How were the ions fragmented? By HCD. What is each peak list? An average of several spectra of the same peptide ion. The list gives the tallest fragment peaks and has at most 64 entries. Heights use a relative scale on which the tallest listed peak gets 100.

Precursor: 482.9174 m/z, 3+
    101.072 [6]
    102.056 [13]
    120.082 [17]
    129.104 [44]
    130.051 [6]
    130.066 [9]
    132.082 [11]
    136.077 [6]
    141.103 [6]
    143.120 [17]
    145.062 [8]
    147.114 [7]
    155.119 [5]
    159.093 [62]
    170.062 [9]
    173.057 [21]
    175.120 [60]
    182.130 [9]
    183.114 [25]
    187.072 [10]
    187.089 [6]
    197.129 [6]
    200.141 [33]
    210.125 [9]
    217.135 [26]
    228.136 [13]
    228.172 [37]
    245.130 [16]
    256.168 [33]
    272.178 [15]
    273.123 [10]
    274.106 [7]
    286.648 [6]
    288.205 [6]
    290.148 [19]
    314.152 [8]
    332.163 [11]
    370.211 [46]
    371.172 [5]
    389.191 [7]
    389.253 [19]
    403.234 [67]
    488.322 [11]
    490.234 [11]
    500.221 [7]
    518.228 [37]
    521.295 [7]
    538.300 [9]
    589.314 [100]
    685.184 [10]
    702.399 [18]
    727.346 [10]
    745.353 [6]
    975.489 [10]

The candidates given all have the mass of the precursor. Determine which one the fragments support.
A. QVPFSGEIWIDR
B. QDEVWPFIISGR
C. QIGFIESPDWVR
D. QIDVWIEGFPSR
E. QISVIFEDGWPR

A fits best. Matching the b and y ions to the spectrum gives 8 for A, 1 for B, 1 for C, 1 for D and 2 for E.

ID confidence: 99%
Fragment ions:
mz,ion
101.072,a1
102.056,imm. E
120.082,imm. F
145.062,internal-SG
159.093,imm. W
175.120,y1
187.072,internal-GE
197.129,internal-VP
200.141,a2
210.125,b2-H2O
217.135,internal-PF-CO
228.136,b2
245.130,internal-PF
273.123,y2-NH3
274.106,internal-SGE
286.648,y4-NH3²⁺
290.148,y2
314.152,internal-PFS-H2O
332.163,internal-PFS
389.191,internal-PFSG
403.234,y3
518.228,internal-PFSGE
589.314,y4
702.399,y5
727.346,b7-H2O
745.353,b7
975.489,y8